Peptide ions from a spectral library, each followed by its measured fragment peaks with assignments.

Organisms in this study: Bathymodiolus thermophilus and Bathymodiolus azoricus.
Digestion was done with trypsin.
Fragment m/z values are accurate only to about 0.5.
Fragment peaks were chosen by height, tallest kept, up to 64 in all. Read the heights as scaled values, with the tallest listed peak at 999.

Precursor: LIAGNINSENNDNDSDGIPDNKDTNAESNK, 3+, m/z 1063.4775
560.89	195 <y10^2>
658.08	191
666.85	588 <y12^2>
667.53	584
751.53	116
752.39	261
769.47	92
787.53	178
853.02	327 <y16^2>
878.51	92 <y8>
886.56	114
900.45	114
949.69	108
967.57	134 <y18^2>
982.66	209
988.26	553 <y28^3>
988.93	162
989.62	114
997.10	138
999.75	132
1008.88	121
1009.61	94
1025.73	123
1026.51	145 <b10>
1037.64	103
1045.73	114
1046.57	270
1047.31	97
1051.56	180
1082.32	125 <y20^2>
1120.53	132 <y10>
1139.21	347 <y21^2>
1140.18	97
1194.75	147
1204.30	266
1209.77	125
1244.27	94
1247.28	648 <y23^2>
1248.18	178
1295.44	171
1296.43	233
1303.92	672 <y24^2>
1304.64	999
1307.72	94
1332.51	292 <y12>
1333.61	193 <y12 iso1>
1337.54	272
1338.15	136
1352.65	110 <b13-NH3>
1360.52	290 <y25^2>
1361.27	397
1393.86	116
1417.64	112 <y26^2>
1427.38	103
1438.49	97
1446.29	314 <y27^2>
1473.13	556
1482.01	705 <y28^2>
1482.69	476
1839.92	112
1840.95	149
1856.94	200 <b18>
1857.94	198 <b18 iso1>
1858.80	130
Probability: 99%

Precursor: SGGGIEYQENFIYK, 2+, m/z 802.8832
259.17	97 <b4>
310.38	234
344.41	287
372.28	135 <b5>
473.38	103
501.30	117 <b6>
567.34	103
570.30	213 <y4>
659.52	103
664.28	195 <b7>
684.39	195 <y5>
685.52	117
688.99	119
695.34	413
696.10	319
703.14	175
717.42	113
731.09	229 <y12^2>
734.40	198
740.33	136
748.63	216
754.25	99
757.53	138
759.61	140 <y13^2>
770.68	202
774.45	106 <b8-H2O>
775.36	197 <b8-NH3>
776.30	113 <b8-NH3 iso1>
778.97	124
780.65	105
784.70	460
785.55	244
786.76	97
789.57	145
790.97	248
793.56	795 <parent-H2O^2>
794.62	225
813.44	363 <y6>
814.50	119 <y6 iso1>
847.36	113
920.58	110
921.49	119 <b9>
925.48	101
941.61	462 <y7>
942.45	135 <y7 iso1>
975.50	129
981.51	112
1034.44	131
1038.46	131
1063.90	128
1090.70	99
1104.52	999 <y8>
1105.56	438 <y8 iso1>
1130.11	186
1136.51	112
1146.13	119
1165.47	97 <b11-NH3>
1233.62	979 <y9>
1234.51	574 <y9 iso1>
1264.67	97
1295.70	184 <b12>
1441.61	119 <b13-NH3>
1458.67	243 <b13>
1459.82	99 <b13 iso1>
Probability: 99%

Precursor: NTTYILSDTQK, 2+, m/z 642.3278
185.24	56
281.25	84
282.28	70
294.28	49
300.25	49 <b3-NH3>
305.46	49
317.28	98 <b3>
365.27	56
384.21	49
398.42	49
401.37	63
415.31	56
419.23	98
442.40	56
451.42	91
452.38	77
455.29	77
464.15	77
472.28	999
491.17	140 <y4>
499.36	70
510.38	84
525.37	265
567.26	56
569.03	98
576.41	175 <b5-NH3 or y10-H2O^2>
577.30	161
578.44	112
580.33	49
584.66	84
593.40	189 <b5>
594.26	56 <b5 iso1>
597.11	49
598.79	63
615.98	84
620.35	63
624.40	831
625.32	182
626.43	154
630.74	196
632.69	224
633.63	726 <parent-H2O^2>
634.90	84
674.34	77 <y6-NH3>
675.22	49
691.41	210 <y6>
692.29	98 <y6 iso1>
707.37	168
739.42	70
765.36	56
769.98	56
774.10	161
775.45	49 <b7-H2O>
776.43	147 <b7-NH3>
786.60	84 <y7-H2O>
804.40	217 <y7>
805.05	133
826.75	70
880.33	154
895.90	126
901.48	105
967.68	210 <y8>
1069.56	56
1099.54	56
Probability: 99%